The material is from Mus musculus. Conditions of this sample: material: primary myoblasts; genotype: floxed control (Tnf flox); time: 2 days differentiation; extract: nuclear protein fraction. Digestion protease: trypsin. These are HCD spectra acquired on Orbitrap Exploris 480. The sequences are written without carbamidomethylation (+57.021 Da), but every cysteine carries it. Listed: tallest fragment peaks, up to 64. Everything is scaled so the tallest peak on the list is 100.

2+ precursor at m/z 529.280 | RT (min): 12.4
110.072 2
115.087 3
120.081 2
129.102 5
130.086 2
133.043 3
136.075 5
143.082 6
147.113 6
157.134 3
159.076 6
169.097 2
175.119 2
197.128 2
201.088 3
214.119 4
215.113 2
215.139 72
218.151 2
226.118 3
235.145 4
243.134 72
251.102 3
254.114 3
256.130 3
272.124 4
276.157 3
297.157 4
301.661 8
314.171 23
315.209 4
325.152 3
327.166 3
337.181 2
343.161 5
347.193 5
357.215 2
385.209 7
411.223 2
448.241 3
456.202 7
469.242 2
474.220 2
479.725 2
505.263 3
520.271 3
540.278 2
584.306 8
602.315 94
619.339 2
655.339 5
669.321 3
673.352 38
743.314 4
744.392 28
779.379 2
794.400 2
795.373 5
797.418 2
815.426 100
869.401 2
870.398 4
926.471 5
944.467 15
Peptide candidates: {"LEAAAPGTAEK": "99%"}
Formula: C45H76N12O17; Calculated mass: 1056.5451 Da; Protein: Serpin H1 (Serpinh1, P19324); Protein positions: 24-34; Taxon: Mus musculus; Precursor neutral mass: 1056.545 Da
Peak assignments: y1 147.113 | y2 276.157 | y3 347.193 | y4 448.241 | y5 505.263 | y6 602.315 | y6++ 301.661 | y7 673.352 | y7++ 337.181 | y8 744.392 | y9 815.426 | y10 944.467 | b2 243.134 | b3 314.171 | b4 385.209 | y1-H2O 129.102 | y1-NH3 130.086 | y6-H2O 584.306 | y7-H2O 655.339 | y9-H2O 797.418 | a2 215.139 | a4 357.215 | parent-H2O++ 520.271 | internal-AA-CO 115.087 | internal-AA 143.082 | internal-GT 159.076 | internal-AP 169.097 | internal-EA 201.088 | internal-AAA 214.119 | internal-APG 226.118 | internal-EAA-H2O 254.114 | internal-PGT 256.130 | internal-EAA 272.124 | internal-AAPG 297.157 | internal-APGT 327.166 | internal-EAAA 343.161